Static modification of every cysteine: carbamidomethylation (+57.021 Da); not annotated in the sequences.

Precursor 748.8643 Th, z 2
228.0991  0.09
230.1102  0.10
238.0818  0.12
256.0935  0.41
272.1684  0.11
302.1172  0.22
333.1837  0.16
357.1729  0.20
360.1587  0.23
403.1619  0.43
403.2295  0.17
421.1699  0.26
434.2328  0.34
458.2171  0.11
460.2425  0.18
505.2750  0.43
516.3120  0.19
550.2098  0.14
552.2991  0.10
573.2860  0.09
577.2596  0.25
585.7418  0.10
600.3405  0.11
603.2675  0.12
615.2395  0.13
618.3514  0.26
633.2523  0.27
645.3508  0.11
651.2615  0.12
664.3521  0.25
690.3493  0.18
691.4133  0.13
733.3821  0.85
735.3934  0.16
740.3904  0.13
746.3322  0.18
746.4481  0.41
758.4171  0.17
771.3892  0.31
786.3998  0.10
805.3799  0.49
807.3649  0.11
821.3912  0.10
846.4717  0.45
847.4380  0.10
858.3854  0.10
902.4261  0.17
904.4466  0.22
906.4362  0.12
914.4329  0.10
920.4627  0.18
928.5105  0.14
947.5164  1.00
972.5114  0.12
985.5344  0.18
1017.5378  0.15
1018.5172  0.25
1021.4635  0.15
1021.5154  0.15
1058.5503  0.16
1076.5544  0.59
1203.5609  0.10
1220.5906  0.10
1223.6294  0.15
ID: [Acetyl]-GSSFETIDIATSAR (almost certain)
Chemical formula: C63H101N17O25
Calculated monoisotopic mass: 1495.7155 Da
Bond coverage: 9 of 13
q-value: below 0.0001
Organism: Arabidopsis thaliana
Precursor neutral mass: 1495.714 Da
Ion assignments: y(9)+ = 947.5164, y(7)+ = 733.3821, y(10)+ = 1076.5544, y(8)+ = 846.4717, y(5)+ = 505.2750, b(4)-H2O+ = 403.1619, b(3)-H2O+ = 256.0935, y(4)+ = 434.2328, b(6)-H2O+ = 633.2523, y(6)+ = 618.3514, b(4)+ = 421.1699, b(7)-H2O+ = 746.3322, y(13)-H2O++ = 690.3493, y(10)-H2O+ = 1058.5503, y(3)+ = 333.1837, y(11)+ = 1223.6294, b(5)+ = 550.2098, b(6)+ = 651.2615, y(6)-H2O+ = 600.3405

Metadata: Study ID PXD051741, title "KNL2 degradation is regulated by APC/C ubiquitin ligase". This one is from Arabidopsis thaliana. Experimental condition: extract: IgG bead affinity purification, in-gel tryptic digest. Protein digestion was performed with trypsin. Note that the instrument was maXis.